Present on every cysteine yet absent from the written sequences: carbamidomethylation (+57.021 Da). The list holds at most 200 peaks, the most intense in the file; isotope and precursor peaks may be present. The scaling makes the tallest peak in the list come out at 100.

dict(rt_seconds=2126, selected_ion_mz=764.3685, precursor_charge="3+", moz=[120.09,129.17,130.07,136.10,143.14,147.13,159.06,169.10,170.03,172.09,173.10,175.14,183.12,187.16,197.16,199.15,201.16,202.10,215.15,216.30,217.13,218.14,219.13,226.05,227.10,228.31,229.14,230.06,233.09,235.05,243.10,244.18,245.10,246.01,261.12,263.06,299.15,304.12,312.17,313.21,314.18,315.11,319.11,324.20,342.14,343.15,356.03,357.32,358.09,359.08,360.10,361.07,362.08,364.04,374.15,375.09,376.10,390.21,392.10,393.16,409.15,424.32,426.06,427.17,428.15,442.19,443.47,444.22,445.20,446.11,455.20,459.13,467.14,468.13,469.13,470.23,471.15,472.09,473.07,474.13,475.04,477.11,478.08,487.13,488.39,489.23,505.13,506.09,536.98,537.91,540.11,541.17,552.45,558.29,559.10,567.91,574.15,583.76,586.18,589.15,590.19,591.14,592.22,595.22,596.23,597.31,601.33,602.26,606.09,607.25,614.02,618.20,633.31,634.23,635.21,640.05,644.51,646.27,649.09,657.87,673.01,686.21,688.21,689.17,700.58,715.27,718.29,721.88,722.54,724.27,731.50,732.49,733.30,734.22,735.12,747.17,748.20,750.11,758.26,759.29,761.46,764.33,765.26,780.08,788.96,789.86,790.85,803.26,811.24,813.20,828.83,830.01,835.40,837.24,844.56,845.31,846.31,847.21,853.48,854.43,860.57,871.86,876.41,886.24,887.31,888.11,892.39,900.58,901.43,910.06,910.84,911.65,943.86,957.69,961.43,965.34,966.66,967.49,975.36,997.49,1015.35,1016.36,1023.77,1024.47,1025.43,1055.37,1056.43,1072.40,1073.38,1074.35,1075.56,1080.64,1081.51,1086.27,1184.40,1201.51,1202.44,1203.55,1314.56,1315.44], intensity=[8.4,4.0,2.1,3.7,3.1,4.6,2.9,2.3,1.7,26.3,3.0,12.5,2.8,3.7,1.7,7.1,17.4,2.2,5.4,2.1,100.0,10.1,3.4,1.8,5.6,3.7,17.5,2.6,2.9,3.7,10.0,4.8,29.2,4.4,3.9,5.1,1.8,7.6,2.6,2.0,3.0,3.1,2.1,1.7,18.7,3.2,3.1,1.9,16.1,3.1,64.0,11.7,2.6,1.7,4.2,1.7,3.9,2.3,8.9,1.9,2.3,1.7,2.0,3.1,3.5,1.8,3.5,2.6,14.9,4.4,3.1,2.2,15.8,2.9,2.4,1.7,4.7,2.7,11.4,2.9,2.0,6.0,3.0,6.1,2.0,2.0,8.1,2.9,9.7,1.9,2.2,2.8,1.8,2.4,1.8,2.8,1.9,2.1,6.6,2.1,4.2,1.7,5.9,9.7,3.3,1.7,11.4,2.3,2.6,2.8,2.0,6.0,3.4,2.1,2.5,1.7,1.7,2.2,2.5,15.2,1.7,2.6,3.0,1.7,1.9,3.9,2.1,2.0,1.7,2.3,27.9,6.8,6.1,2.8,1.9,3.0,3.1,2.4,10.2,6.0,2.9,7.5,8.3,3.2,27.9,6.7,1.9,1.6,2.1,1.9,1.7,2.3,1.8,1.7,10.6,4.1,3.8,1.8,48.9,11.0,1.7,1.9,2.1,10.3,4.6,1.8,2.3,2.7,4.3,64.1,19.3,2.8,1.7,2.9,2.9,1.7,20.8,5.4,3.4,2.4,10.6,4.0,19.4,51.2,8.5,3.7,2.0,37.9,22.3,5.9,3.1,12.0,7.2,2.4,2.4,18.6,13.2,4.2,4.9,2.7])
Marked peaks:
120.09: immonium F
136.10: immonium Y
175.14: y1
217.13: a2
227.10: b2-H2O
245.10: b2
304.12: y2
342.14: b3-H2O
360.10: b3
361.07: b3 iso1
445.20: a4
455.20: b4-H2O
467.14: y3
468.13: y3 iso1
473.07: b4
474.13: b4 iso1
536.98: b9-H2O++ or y8++
595.22: y4
596.23: y4 iso1
601.33: y9++ or b10-H2O++
657.87: y10++
731.50: y11++
758.26: y5
759.29: y5 iso1
788.96: y12++
844.56: y13-H2O++
853.48: y13++
910.06: y14++
966.66: y15++
1015.35: y7
1016.36: y7 iso1
1024.47: y16++
1072.40: y8
1073.38: y8 iso1
1080.64: y17++
1201.51: y9
1202.44: y9 iso1
1314.56: y10
1315.44: y10 iso1
Sequence: MLDILEDFLEGEQYKYER
ID confidence: confident
Runners-up: none in contention
Mods: none | Monoisotopic mass: 2290.0828 Da | Bonds covered: 16 of 17 | Precursor neutral mass: 2290.084 Da

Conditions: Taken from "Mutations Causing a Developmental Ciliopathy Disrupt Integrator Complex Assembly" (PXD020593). The study covers Drosophila melanogaster and Homo sapiens. Proteins were cut into peptides with trypsin. The instrument in this experiment was Orbitrap Fusion. Fragment masses are of low resolution, good to about 0.5 m/z.